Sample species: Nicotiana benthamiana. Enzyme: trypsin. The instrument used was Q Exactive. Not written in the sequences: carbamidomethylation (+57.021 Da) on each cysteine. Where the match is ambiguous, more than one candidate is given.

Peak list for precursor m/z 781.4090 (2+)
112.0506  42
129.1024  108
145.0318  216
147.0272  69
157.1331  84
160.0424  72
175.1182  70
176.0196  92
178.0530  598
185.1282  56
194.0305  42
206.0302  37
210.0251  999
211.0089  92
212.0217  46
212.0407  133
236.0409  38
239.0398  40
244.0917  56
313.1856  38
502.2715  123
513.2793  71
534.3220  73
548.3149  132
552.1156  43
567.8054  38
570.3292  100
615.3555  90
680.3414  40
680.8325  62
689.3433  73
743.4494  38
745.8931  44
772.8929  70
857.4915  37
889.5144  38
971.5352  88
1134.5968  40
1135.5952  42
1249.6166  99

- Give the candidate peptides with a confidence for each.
  - ALQDYNNKLAQQR [99%]

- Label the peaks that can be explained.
  y4 502.2715
y10 1249.6166
y5 615.3555
y8 971.5352
a2 157.1331
y11++ 689.3433
y1 175.1182
p-NH3++ 772.8929
y11-NH3++ 680.8325
b2 185.1282
y12++ 745.8931
y9 M+1 1135.5952
y9 1134.5968
y11-H2O++ 680.3414
b3 313.1856
y6 743.4494
y9++ 567.8054
y7 857.4915

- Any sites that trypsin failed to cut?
  Uncut after K8; total 1.

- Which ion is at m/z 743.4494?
  m/z 743.4494: y6, the last 6 residues (KLAQQR), charge 1+.

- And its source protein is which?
  Uncharacterized protein LOC104223818 (LOC104223818, A0A1U7WG62, Nicotiana sylvestris), residues 261 to 273 (shared; other genes: 2).